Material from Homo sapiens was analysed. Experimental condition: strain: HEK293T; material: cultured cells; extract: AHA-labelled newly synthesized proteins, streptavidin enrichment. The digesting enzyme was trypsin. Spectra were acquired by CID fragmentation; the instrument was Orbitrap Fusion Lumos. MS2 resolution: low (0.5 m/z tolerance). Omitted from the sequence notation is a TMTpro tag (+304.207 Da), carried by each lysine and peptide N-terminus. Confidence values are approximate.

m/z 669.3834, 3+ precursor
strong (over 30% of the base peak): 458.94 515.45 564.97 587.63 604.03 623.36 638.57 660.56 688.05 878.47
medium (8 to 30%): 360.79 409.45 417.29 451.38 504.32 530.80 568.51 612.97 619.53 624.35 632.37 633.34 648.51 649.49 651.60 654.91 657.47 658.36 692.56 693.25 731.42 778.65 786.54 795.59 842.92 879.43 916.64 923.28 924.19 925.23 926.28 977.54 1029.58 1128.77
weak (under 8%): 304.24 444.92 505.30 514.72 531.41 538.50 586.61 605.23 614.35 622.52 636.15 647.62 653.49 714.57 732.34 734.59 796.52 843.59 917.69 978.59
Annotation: 304.24: y2, 417.29: y3, 504.32: y4, 632.37: y5, 731.42: y6, 878.47: y7, 977.54: y8, 692.56: y12^2+, 623.36: b3, 409.45: b5^2+, 458.94: b6^2+, 1029.58: b7, 515.45: b7^2+, 1128.77: b8, 564.97: b8^2+, 638.57: b9^2+, 688.05: b10^2+, 795.59: b12^2+, 614.35: y5-H2O, 786.54: b12-H2O^2+, 916.64: b6 or b14^2+, 505.30: y4 isotope, 624.35: b3 isotope, 633.34: y5 isotope, 732.34: y6 isotope, 879.43: y7 isotope, 978.59: y8 isotope
Top candidate: GFNPPVLVFVQSIER [99%]
Formula: C88[13C]7H149N21[15N]2O24 | Precursor mass error: -1.9 ppm | Matched intensity: 54% | Cleavages seen: 10 of 14 | Protein: Probable ATP-dependent RNA helicase DDX52 (DDX52, Q9Y2R4) | Residues: 410-424 | Order not shown by the fragments: G1-N3, E14-R15